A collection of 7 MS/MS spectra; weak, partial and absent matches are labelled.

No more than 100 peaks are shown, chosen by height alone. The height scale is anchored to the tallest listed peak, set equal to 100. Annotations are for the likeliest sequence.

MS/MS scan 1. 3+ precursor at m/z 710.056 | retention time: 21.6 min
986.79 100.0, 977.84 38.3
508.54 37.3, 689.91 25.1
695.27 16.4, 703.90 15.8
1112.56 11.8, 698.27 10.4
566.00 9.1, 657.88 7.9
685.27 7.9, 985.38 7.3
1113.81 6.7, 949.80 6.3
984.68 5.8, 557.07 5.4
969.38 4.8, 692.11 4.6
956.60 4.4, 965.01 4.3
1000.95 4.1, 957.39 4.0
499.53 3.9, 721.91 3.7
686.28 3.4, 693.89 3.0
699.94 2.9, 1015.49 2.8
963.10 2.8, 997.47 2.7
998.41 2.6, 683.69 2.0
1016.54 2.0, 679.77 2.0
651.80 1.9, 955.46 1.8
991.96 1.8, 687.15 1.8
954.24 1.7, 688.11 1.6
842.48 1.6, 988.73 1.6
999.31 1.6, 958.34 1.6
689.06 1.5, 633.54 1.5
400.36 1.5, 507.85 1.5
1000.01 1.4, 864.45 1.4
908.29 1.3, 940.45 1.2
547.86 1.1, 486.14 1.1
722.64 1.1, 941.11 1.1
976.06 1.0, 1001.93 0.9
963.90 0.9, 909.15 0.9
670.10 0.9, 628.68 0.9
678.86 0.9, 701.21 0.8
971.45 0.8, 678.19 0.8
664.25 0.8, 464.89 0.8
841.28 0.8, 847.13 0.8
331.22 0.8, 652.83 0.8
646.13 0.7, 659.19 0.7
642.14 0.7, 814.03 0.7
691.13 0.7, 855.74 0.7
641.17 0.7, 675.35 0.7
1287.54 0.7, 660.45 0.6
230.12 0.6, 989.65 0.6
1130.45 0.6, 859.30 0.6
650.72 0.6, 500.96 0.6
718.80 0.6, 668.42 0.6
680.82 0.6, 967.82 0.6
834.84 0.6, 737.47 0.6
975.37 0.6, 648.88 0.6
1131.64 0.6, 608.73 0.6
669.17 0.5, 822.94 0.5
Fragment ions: nothing assigned
Top candidate: unidentified

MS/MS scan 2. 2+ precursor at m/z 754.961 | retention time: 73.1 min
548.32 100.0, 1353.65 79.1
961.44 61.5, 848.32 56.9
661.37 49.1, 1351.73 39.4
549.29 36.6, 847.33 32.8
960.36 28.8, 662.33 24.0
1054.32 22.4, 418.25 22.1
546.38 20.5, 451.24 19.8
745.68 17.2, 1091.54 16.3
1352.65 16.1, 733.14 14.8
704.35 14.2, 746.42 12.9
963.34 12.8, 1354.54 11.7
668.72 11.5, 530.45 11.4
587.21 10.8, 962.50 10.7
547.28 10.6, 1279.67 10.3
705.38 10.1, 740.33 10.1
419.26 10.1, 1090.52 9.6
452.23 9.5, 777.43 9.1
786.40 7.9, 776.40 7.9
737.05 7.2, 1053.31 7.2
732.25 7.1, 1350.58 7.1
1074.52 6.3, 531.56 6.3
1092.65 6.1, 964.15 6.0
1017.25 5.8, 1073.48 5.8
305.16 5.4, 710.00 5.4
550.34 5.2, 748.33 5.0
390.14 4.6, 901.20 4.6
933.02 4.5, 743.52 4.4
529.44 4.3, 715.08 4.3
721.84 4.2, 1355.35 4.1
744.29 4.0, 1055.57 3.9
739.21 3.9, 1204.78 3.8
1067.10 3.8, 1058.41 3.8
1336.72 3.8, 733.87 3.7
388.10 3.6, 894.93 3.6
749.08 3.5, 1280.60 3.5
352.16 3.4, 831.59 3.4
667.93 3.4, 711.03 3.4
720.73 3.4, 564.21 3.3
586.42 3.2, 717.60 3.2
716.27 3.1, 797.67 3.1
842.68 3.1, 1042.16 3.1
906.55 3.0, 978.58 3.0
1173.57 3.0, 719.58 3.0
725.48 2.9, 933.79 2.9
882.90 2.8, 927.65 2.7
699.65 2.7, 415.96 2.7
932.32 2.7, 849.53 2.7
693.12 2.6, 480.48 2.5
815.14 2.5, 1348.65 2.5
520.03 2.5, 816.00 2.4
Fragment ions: y2 (548.32), y3 (661.37), y2 isotope (549.29), b4 (847.33), b5 (960.36), y3 isotope (662.33), b1 (418.25), b2 (546.38), y1 (451.24), prec-H2O++ (745.68), a3 (704.35), prec-NH3++ (746.42), y5 (962.50), y6 (1090.52), y4 (776.40), y6-NH3 (1073.48), a1 (390.14)
Top candidate: [TMTpro]-LQWDIPK[TMTpro] selected as M+1
How sure: 95%
Also possible: nothing close

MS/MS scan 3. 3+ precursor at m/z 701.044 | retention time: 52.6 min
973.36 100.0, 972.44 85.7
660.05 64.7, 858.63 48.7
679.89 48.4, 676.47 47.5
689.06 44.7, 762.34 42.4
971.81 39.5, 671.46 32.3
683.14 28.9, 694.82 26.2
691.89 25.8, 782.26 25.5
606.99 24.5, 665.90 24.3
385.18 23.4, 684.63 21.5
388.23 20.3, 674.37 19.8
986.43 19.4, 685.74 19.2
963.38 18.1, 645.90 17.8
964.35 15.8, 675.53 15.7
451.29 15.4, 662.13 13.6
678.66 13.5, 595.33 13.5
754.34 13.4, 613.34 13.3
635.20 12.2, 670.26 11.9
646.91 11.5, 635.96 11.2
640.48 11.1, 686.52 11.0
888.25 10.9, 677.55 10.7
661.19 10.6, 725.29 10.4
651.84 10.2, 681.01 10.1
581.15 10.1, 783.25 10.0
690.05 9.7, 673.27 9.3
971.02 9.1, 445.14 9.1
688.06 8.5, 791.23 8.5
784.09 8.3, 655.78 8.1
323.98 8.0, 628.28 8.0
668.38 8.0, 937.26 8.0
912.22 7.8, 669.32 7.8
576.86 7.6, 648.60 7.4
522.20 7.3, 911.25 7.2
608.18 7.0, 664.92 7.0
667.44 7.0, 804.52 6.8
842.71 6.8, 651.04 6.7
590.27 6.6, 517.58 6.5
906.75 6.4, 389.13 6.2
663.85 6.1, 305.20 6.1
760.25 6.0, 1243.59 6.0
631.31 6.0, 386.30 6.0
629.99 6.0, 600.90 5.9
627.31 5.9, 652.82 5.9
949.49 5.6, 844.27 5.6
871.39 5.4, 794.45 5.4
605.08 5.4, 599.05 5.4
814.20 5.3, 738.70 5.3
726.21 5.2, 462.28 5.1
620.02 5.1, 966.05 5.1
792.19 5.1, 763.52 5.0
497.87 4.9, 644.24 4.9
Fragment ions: b10++ (660.05), b15++ (858.63), prec-H2O+++ (694.82), y8 (782.26), y12++ (606.99), y3 (385.18), b17++ (963.38), b9++ (595.33), y13++ (635.20), y7 (725.29), y8 isotope (783.25), y6 (628.28), y3 isotope (386.30), y7 isotope (726.21)
Top candidate: [TMTpro]-RGELAGPGFEGPGGEPIR selected as M+1
How sure: 99%
Also possible: nothing close

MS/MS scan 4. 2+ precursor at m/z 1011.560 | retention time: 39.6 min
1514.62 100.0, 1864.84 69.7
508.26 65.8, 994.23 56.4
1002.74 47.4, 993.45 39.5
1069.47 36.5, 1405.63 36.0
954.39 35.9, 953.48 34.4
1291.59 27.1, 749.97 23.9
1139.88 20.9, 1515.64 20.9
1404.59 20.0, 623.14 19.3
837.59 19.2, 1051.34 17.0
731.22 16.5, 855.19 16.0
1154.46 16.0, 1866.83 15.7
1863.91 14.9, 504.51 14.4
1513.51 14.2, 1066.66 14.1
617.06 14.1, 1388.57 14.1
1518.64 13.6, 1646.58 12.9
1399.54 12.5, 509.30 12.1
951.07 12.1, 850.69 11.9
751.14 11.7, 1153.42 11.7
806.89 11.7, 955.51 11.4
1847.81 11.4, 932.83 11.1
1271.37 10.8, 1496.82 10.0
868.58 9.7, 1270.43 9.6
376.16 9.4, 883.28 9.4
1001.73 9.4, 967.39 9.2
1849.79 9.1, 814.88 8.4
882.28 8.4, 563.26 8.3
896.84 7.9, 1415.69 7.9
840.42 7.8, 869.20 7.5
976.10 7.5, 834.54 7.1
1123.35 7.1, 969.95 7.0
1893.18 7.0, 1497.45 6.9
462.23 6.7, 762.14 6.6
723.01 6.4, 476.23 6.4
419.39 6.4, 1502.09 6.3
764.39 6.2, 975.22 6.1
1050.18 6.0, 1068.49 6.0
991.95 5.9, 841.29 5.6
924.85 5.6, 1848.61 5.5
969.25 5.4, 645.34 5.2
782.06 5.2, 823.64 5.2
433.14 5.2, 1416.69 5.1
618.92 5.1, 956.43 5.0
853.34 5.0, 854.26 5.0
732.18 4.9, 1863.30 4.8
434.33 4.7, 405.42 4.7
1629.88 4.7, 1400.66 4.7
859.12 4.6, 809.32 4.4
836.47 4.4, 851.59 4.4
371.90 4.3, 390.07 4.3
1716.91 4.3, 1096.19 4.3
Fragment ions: y2 (508.26), y6 (953.48), y10 (1404.59), y3 (623.14), b7-NH3 (1051.34), b4 (731.22), b11 (1513.51), y7 (1066.66), b3 (617.06), y2 isotope (509.30), y8 (1153.42), b5 (868.58), b9 (1270.43), b1 (376.16), prec-H2O++ (1001.73), y5 (882.28), a5 (840.42), a2 (476.23), b7 (1068.49), y12++ (823.64), y1-H2O (433.14), b4 isotope (732.18)
Top candidate: [TMTpro]-AQINHSIAMQN[Deamidated]GK[TMTpro] selected as M+1
How sure: 90%
Also possible: nothing close

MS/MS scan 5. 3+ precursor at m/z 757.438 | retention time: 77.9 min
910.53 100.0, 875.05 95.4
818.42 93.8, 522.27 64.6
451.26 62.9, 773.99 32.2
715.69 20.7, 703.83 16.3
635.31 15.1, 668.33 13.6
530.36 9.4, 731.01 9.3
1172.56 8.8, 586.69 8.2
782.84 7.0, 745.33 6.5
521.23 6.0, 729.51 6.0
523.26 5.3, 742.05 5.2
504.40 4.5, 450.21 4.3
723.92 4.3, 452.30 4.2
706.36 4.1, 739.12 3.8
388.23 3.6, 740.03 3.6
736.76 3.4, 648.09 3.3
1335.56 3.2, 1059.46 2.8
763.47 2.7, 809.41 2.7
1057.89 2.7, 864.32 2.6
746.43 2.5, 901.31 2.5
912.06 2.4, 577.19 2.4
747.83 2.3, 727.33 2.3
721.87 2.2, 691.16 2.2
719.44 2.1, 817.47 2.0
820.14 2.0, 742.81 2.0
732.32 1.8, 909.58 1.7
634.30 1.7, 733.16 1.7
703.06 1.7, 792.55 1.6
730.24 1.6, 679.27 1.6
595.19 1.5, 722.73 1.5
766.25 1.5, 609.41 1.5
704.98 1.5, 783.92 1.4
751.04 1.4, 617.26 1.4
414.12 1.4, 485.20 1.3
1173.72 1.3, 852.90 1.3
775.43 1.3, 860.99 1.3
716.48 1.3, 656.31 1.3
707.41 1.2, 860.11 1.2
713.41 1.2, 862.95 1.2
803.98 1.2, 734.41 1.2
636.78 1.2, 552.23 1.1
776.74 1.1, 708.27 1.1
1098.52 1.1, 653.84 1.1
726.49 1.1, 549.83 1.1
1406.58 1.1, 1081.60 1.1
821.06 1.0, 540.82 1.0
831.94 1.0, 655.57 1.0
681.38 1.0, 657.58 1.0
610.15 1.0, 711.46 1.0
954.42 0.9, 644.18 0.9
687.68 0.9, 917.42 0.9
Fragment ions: b15++ (910.53), b14++ (875.05), b13++ (818.42), y2 (522.27), y1 (451.26), b12-H2O++ (773.99), b10++ (703.83), y3 (635.31), b9++ (668.33), b7++ (530.36), b8 (1172.56), b8++ (586.69), b12++ (782.84), y2 isotope (523.26), y1 isotope (452.30), y4 (706.36), b9 (1335.56), b7 (1059.46), y5 (763.47), b13-H2O++ (809.41), y6 (864.32), a3 (577.19), b8 isotope (1173.72), y4 isotope (707.41)
Top candidate: [TMTpro]-GQN[Deamidated]VQQVIYATGALAK[TMTpro]
How sure: 55%
Also possible: [TMTpro]-GQNVQQ[Deamidated]VIYATGALAK[TMTpro] [15%]; [TMTpro]-GQ[Deamidated]NVQQVIYATGALAK[TMTpro] [15%]; [TMTpro]-GQNVQ[Deamidated]QVIYATGALAK[TMTpro] [10%]
The peaks do not settle the modification site.

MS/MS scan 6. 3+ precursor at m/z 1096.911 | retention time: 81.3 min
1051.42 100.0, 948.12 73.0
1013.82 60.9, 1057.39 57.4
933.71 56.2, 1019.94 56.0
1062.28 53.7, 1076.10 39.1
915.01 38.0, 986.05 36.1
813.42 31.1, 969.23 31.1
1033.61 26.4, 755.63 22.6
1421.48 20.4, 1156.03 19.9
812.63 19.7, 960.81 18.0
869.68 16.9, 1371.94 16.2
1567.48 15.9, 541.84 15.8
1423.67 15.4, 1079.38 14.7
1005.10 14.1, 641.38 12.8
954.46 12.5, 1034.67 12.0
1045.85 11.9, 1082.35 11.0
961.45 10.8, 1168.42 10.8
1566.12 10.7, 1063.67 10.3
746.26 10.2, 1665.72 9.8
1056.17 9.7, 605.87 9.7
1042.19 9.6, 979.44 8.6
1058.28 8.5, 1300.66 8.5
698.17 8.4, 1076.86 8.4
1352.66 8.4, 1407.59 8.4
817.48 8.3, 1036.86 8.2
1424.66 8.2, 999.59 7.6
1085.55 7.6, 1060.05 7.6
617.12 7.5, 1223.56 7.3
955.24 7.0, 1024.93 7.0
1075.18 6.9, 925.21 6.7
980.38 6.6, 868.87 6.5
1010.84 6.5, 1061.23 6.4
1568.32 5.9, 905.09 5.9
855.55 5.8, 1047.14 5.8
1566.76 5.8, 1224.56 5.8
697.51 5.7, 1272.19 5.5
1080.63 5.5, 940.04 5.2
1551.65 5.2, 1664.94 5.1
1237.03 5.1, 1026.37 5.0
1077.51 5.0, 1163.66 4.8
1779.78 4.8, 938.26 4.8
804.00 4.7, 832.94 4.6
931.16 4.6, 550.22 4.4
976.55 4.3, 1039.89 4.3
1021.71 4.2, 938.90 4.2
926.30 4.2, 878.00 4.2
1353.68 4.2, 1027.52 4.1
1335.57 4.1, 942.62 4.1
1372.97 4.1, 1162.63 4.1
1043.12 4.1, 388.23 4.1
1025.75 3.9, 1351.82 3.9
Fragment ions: y14++ (948.12), b23+++ (1057.39), b14++ (933.71), b22+++ (1019.94), b19+++ (915.01), b21+++ (986.05), b15++ (969.23), b16++ (1033.61), b11++ (755.63), b20++ (1421.48), b18++ (1156.03), b13++ (869.68), b19++ (1371.94), b7++ (541.84), y10 (1423.67), b9++ (641.38), b6 (954.46), b7 (1082.35), y6-H2O (961.45), y18++ (1168.42), b4 (746.26), b8++ (605.87), y6 (979.44), b10++ (698.17), y9 (1352.66), b5 (817.48), y10 isotope (1424.66), y8 (1223.56), y6 isotope (980.38), y8 isotope (1224.56), y20++ (1272.19), y12 (1664.94), y7-NH3 (1077.51), y13 (1779.78), y12++ (832.94), y9 isotope (1353.68)
Top candidate: [TMTpro]-ALQEAHQQALDDLQAEEDK[TMTpro]VNTLT
How sure: 99%
Also possible: nothing close

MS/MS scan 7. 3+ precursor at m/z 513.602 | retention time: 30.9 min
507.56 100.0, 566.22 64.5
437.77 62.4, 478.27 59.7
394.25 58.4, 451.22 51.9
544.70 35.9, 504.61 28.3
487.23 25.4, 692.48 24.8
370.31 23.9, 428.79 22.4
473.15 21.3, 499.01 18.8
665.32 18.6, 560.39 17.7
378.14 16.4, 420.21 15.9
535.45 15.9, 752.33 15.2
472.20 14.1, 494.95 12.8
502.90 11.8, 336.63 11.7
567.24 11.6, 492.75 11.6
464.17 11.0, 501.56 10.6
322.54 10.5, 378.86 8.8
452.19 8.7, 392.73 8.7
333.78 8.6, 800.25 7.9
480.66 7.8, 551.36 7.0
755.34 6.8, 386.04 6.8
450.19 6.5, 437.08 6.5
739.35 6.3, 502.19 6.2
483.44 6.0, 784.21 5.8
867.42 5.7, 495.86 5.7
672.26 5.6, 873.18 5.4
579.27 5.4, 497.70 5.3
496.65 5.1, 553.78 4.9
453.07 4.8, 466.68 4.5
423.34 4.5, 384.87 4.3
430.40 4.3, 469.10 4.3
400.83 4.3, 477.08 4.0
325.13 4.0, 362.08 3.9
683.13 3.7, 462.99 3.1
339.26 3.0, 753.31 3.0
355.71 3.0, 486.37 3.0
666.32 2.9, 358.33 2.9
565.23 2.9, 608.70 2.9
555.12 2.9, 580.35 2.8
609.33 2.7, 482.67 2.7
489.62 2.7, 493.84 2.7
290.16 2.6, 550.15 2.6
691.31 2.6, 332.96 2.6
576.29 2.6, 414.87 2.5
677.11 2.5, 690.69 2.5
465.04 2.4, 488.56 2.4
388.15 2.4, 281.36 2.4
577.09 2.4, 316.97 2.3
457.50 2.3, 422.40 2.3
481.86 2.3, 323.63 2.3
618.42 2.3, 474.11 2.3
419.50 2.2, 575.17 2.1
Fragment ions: prec-H2O+++ (507.56), y2 (566.22), b5++ (437.77), b6-H2O++ (478.27), b4++ (394.25), y1 (451.22), b7++ (544.70), b6++ (487.23), b5-H2O++ (428.79), y3 (665.32), y7++ (560.39), b1 (420.21), y4 (752.33), y6++ (502.90), b3++ (336.63), y2 isotope (567.24), y1 isotope (452.19), y5 (867.42), b3 (672.26), y4 isotope (753.31), y3 isotope (666.32)
Top candidate: [TMTpro]-DDHDSVDK[TMTpro]
How sure: 99%
Also possible: nothing close

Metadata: In terms of species, the sample is from Homo sapiens. Protein cleavage by trypsin. Recorded with CID fragmentation (instrument: Orbitrap Fusion Lumos). MS2 resolution: low (0.5 m/z tolerance).